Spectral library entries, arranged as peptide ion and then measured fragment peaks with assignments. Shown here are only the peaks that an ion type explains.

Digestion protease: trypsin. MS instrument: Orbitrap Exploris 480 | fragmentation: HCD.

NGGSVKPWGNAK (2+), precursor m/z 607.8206
<pre>
129.103=34.37 = y1-H2O
130.087=5.51 = y1-NH3
144.077=5.82 = a2
147.114=14.75 = y1
172.073=18.47 = b2
200.141=2.85 = y2-H2O
212.068=2.42 = b3-NH3
218.151=10.58 = y2
228.173=5.25 = internal VK
229.095=9.83 = b3
284.143=3.31 = internal PW
298.116=20.08 = b4-H2O
299.099=3.47 = b4-NH3
316.127=19.27 = b4
332.193=2.87 = y3
389.217=10.37 = y4
397.184=12.73 = b5-H2O
398.174=4.59 = b5-NH3
400.727=3.89 = y7 2+
415.194=3.85 = b5
493.777=4.43 = y9 2+
513.278=2.90 = y10-H2O 2+
522.288=14.64 = y10 2+
526.251=4.38 = b11-NH3 2+
541.794=2.59 = y11-H2O 2+
543.291=3.89 = b6
550.800=27.70 = y11 2+
575.298=5.73 = y5
598.822=23.91 = prec-H2O 2+
599.310=43.44 = prec-NH3 2+
672.351=100.00 = y6
800.446=30.20 = y7
826.431=4.17 = b8
883.443=5.91 = b9
899.513=13.40 = y8
980.461=2.73 = b10-NH3
986.554=9.38 = y9
997.488=6.10 = b10
1043.569=9.84 = y10
1051.507=2.36 = b11-NH3
1068.531=5.60 = b11
</pre>
Match probability: 99%

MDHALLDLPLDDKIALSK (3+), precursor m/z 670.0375
<pre>
104.053=16.17 = immonium M
110.072=39.38 = immonium H
129.103=52.69 = y1-H2O
130.087=14.94 = y1-NH3
147.114=25.59 = y1
183.150=13.04 = internal LP-CO
185.130=12.67 = internal AL
201.124=9.40 = y4-NH3 2+
209.106=10.07 = internal HA
211.146=9.74 = internal LP
234.146=27.59 = y2
247.076=10.86 = b2
326.172=15.17 = internal DLP
342.207=10.61 = internal LLD
366.127=12.96 = b3-H2O
384.138=26.78 = b3
418.269=8.05 = y4
445.253=8.59 = y8 2+
455.175=29.25 = b4
541.322=11.00 = y10-H2O 2+
550.325=86.23 = y10 2+
568.255=35.25 = b5
588.010=33.33 = y16 3+
606.869=19.54 = y11 2+
626.354=9.92 = y17 3+
664.022=10.11 = prec-H2O 3+
664.371=15.76 = y12 2+
681.346=19.79 = b6
774.478=14.26 = y7
796.371=100.00 = b7
812.978=11.49 = y15 2+
889.502=50.54 = y8
909.460=50.78 = b8
1002.588=31.74 = y9
1099.647=55.62 = y10
</pre>
Match probability: 99%